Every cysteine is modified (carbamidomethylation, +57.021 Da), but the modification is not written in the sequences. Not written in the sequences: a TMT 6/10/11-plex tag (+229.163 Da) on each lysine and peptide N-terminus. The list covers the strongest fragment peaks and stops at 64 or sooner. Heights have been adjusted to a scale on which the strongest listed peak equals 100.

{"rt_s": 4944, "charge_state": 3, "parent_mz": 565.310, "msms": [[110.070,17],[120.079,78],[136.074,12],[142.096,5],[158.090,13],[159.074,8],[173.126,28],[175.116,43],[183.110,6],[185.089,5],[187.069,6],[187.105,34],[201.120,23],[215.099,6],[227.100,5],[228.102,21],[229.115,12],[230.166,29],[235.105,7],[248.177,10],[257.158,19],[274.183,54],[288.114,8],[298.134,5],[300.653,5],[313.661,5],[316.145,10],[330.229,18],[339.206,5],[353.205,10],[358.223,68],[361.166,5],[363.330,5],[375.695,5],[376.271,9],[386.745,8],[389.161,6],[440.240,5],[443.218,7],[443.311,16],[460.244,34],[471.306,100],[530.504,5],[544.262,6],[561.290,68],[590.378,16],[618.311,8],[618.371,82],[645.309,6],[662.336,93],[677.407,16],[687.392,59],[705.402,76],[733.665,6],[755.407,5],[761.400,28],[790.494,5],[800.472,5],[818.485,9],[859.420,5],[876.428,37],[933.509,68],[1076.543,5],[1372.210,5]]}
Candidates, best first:
#1 QLFSIDVTTGEVR | confident
Intensity explained: 88%
Backbone bonds with an ion: 11 of 12
Protein: Protocadherin alpha C2 (Pcdhac2, Q91Y09)
Residues: 305-317
Taxon: Mus musculus
Measured neutral mass: 1692.908 Da
Order taken from the database: G10-E11
Peaks accounted for:
- immonium F, 120.08
- y1-NH3+, 158.09
- int(TG), 159.07
- int(SI-CO), 173.13
- y1+, 175.12
- int(SI-H2O), 183.11
- int(GE), 187.07
- int(DV-CO), 187.11
- int(SI), 201.12
- int(DV), 215.10
- int(ID), 229.12
- tag ion, 230.17
- int(FS), 235.11
- y2-NH3+, 257.16
- y2+, 274.18
- int(TGE), 288.11
- int(SID-H2O), 298.13
- int(SID), 316.15
- a1+, 330.23
- b1+, 358.22
- int(TTGE), 389.16
- y4-NH3+, 443.22
- a2+, 443.31
- y4+, 460.24
- b2+, 471.31
- y5-NH3+, 544.26
- y5+, 561.29
- a3+, 590.38
- b3+, 618.37
- y6-NH3+, 645.31
- y6+, 662.34
- a4+, 677.41
- b4-H2O+, 687.39
- b4+, 705.40
- y7+, 761.40
- a5+, 790.49
- b5-H2O+, 800.47
- b5+, 818.49
- y8+, 876.43
- b6+, 933.51
- y10+, 1076.54

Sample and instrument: Organism: Mus musculus. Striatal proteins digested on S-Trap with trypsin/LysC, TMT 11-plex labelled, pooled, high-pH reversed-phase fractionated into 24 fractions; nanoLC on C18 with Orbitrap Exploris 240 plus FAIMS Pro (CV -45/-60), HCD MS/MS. Sample conditions: run type: fraction series; material: striatum; mixed conditions: vehicle + L-dopa and sitagliptin + L-dopa; fraction: fraction 07. Enzymatic digestion was performed using trypsin. Mass spectrometer: Orbitrap Exploris 240. Fragmentation method: HCD.